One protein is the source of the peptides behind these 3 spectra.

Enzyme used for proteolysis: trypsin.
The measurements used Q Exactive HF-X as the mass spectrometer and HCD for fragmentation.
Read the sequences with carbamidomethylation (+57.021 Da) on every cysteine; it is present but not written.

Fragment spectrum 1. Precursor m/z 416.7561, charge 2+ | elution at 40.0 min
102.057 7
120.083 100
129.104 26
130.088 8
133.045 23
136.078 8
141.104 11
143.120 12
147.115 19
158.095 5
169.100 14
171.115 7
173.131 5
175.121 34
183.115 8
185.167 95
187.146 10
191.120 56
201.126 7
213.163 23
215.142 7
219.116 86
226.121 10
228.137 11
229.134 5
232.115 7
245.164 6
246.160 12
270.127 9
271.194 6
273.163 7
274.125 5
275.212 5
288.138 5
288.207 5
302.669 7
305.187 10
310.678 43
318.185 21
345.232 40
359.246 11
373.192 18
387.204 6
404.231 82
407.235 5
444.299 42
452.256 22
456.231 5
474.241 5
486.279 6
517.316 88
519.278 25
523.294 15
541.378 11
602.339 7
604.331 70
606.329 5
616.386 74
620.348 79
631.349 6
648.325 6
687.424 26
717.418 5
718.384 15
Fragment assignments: y1 +K = 147.115 | y3 +GT = 305.187 | y4 +F = 452.256 | y5 +A = 523.294 | y6 +P = 620.348 | y6^2 = 310.678 | b2 +VI = 213.163 | y1-H2O = 129.104 | y1-NH3 = 130.088 | y6-H2O = 602.339 | a2 = 185.167 | int PAFG = 373.192 | int PAFGT = 474.241 | immonium F = 120.083
Best candidate: VIPAFGTK
Posterior probability: 99%
Lower-ranked matches: none
Likely interfering peptide: FAVIGTAR, charge 2, m/z 417.75; its peaks: y1 = 175.121 | b2 = 219.116 | y2 = 246.160 | b3 = 318.185 | y4 = 404.231 | y5 = 517.316 | y6 = 616.386 | y7 = 687.424

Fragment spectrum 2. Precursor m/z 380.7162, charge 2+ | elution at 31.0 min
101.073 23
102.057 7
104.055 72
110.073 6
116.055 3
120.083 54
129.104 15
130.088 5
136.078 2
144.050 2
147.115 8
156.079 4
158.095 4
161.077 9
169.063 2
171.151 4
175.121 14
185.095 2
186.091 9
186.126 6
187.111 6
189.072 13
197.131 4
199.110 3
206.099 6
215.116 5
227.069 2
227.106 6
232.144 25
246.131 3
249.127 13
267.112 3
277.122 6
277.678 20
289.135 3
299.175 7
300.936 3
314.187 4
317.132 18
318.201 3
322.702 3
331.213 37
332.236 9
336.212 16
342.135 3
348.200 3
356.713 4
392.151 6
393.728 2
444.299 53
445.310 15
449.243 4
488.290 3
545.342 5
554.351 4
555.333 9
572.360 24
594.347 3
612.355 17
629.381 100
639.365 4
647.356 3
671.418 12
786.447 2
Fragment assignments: y1 +R = 175.121 | y2 +G = 232.144 | y3 +V = 331.213 | y4 +L = 444.299 | y5 +Q = 572.360 | y6 +G = 629.381 | b2 +MG = 189.072 | b3 +Q = 317.132 | y1-NH3 = 158.095 | y2-NH3 = 215.116 | y3-NH3 = 314.187 | y5-NH3 = 555.333 | y6-NH3 = 612.355 | a2 = 161.077 | a3 = 289.135 | int GQ = 186.091 | int GQL = 299.175 | immonium Q = 101.073 | immonium M = 104.055
Best candidate: MGQLVGR
Posterior probability: 99%
Lower-ranked matches: none

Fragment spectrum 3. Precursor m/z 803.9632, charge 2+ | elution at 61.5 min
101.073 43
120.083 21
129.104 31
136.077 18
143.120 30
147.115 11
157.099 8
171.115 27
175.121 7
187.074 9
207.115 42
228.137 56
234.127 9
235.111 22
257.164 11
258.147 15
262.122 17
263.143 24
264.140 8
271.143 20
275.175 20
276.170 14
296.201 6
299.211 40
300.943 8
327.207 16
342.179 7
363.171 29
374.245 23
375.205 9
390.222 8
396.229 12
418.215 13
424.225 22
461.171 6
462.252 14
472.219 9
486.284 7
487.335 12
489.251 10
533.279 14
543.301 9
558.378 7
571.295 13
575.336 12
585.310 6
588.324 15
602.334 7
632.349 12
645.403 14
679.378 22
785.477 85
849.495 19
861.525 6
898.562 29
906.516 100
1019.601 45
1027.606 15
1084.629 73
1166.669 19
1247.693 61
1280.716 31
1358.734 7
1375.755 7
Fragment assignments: y1 +K = 147.115 | y2 +Q = 275.175 | y3 +V = 374.245 | y4 +L = 487.335 | y6 +SA = 645.403 | y8 +GF = 849.495 | y9 +G = 906.516 | y10 +I = 1019.601 | y11 +F = 1166.669 | y12 +N = 1280.716 | b2 +AV = 171.115 | b3 +G = 228.137 | b4 +V = 327.207 | b6 +NF = 588.324 | y1-H2O = 129.104 | y2-H2O = 257.164 | y2-NH3 = 258.147 | y12-NH3^2 = 632.349 | b5-NH3 = 424.225 | b6-NH3 = 571.295 | a2 = 143.120 | a4 = 299.211 | int GGF = 262.122 | int GVN = 271.143 | int GFSA = 363.171 | int NFI = 375.205 | int GVNF = 418.215 | immonium Q = 101.073 | immonium F = 120.083
Best candidate: AVGVNFIGGFSALVQK
Posterior probability: 99%
Lower-ranked matches: none

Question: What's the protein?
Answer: UPF0210 protein RAK27_07590 (RAK27_07590, A0AAW9K5K6, Carnobacterium maltaromaticum).

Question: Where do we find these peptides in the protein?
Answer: AVGVNFIGGFSALVQK (105-120), MGQLVGR (252-258), VIPAFGTK (401-408).

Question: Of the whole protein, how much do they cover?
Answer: The protein has 451 residues and they cover 31 of them (7%).